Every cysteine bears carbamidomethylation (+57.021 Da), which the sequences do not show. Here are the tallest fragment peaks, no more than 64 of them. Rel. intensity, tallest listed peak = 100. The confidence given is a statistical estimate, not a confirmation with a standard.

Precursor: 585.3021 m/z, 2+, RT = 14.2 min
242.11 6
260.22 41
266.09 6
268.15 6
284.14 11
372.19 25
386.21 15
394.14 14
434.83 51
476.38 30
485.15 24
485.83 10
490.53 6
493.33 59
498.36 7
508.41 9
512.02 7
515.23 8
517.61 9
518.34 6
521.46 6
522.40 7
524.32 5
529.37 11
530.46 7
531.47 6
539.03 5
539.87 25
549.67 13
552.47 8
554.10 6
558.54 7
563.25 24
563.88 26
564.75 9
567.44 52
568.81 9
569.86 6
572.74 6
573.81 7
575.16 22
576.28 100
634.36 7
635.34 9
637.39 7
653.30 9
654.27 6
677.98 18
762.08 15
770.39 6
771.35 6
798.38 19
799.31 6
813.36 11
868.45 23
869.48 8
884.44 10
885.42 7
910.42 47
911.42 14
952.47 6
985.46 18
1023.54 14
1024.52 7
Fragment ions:
* 260.22 = y2
* 634.36 = y5
* 771.35 = y6
* 386.21 = y6²⁺
* 868.45 = y7
* 434.83 = y7²⁺
* 635.34 = b6
* 910.42 = b8
* 1023.54 = b9
* 242.11 = y2-H2O
* 952.47 = y8-NH3
* 476.38 = y8-H2O²⁺
* 284.14 = b3-H2O
* 576.28 = prec-H2O²⁺
* 869.48 = y7 iso1
* 911.42 = b8 iso1
* 1024.52 = b9 iso1
Matches:
  LSTPHVCDIK - near certain
Elemental formula: C50H84N14O16S | Error: -1.2 ppm | Matched intensity: 40% | Cleavages seen: 6 of 9 | From protein: Uncharacterized protein (Tb10.70.3790, Q38BN8) | Precursor neutral mass: 1168.590 Da | Order not fixed by the main ion series: L1-T3, C7-D8

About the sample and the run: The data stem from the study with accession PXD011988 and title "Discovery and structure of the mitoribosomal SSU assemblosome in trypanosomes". The specimen is from Trypanosoma brucei brucei TREU927. Recorded for this sample: strain: TREU927; material: affinity-purified mitoribosomal small subunit assembly intermediate. Proteins were digested with trypsin. What were the spectra measured on? LTQ Orbitrap Elite. The fragment scans are low resolution (about ±0.5 m/z).